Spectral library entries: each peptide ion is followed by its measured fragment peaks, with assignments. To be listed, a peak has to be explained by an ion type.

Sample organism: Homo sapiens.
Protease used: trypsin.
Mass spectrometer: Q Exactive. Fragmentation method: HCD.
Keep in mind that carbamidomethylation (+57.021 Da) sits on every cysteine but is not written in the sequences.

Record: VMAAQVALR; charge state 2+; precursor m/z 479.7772
158.0912 | 3 y1-17;
175.0892 | 5 internal-MA-28;
175.1186 | 21 y1;
200.1029 | 3 internal-AQ;
203.0840 | 4 internal-MA;
203.1207 | 58 a2;
231.1156 | 23 b2;
271.1395 | 7 internal-AAQ;
271.1757 | 4 y2-17;
288.2020 | 4 y2;
299.1709 | 3 internal-AQV;
302.1513 | 7 b3;
342.2132 | 5 y3-17;
359.2405 | 8 y3;
370.2073 | 6 internal-AAQV;
373.1856 | 3 b4;
458.3067 | 15 y4;
569.3403 | 4 y5-17;
586.3630 | 17 y5;
657.4019 | 33 y6;
711.4171 | 3 y7-17;
728.4386 | 100 y7;
859.4771 | 21 y8
Conf.: very high, 99%

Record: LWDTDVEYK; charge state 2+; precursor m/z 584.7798
129.1020 | 35 y1-18;
130.0859 | 18 y1-17;
136.0754 | 21 immonium Y;
147.1125 | 25 y1;
159.0913 | 35 immonium W;
272.1754 | 68 a2;
292.1636 | 7 y2-18;
300.1709 | 20 b2;
310.1760 | 58 y2;
314.0980 | 13 internal-DTD-18;
332.1087 | 28 internal-DTD;
421.2028 | 29 y3-18;
431.1758 | 19 internal-DTDV;
439.2175 | 17 y3;
445.1917 | 11 internal-TDVE;
538.2901 | 10 y4;
653.3052 | 9 y5;
754.3580 | 33 y6;
869.3866 | 100 y7
Conf.: very high, 99%

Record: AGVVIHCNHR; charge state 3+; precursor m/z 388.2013
129.0656 | 42 b2;
158.0922 | 10 y1-17;
175.1186 | 100 y1;
362.1613 | 23 y5^2+;
418.6992 | 10 y6^2+;
546.2820 | 12 y9^2+;
586.2510 | 17 y4;
723.3127 | 20 y5;
836.3844 | 10 y6
Conf.: very high, 99%

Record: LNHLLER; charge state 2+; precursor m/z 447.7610
158.0919 | 11 y1-17;
175.1189 | 91 y1;
211.1071 | 21 b2-17;
228.1341 | 12 b2;
304.1631 | 14 y2;
334.1977 | 88 y5^2+;
347.1810 | 15 b3-18;
348.1661 | 33 b3-17;
365.1910 | 42 b3;
382.7057 | 33 y6-17^2+;
391.2196 | 31 y6^2+;
417.2456 | 77 y3;
439.2462 | 31 precursor-17^2+;
530.3294 | 100 y4;
667.3878 | 54 y5;
781.4297 | 18 y6
Conf.: very high, 99%

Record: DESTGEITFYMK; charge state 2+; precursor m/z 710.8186
120.0806 | 45 immonium F;
129.1022 | 24 y1-18;
130.0861 | 8 y1-17;
136.0756 | 24 immonium Y;
147.1125 | 25 y1;
159.0763 | 6 internal-TG;
161.0911 | 8 internal-ST-28;
171.0760 | 12 internal-ST-18;
187.0707 | 9 internal-GE;
189.0869 | 12 internal-ST;
217.0817 | 100 a2;
245.0764 | 77 b2;
249.1226 | 7 internal-TF;
278.1528 | 29 y2;
288.1175 | 6 internal-TGE;
311.1382 | 11 internal-FY;
314.0977 | 23 b3-18;
332.1084 | 9 b3;
412.1859 | 12 internal-TFY;
415.1472 | 8 b4-18;
441.2168 | 26 y3;
588.2800 | 21 y4;
689.3322 | 33 y5;
802.4136 | 20 y6;
931.4540 | 10 y7;
988.4803 | 39 y8;
1089.5302 | 12 y9;
1176.5659 | 18 y10
Conf.: very high, 99%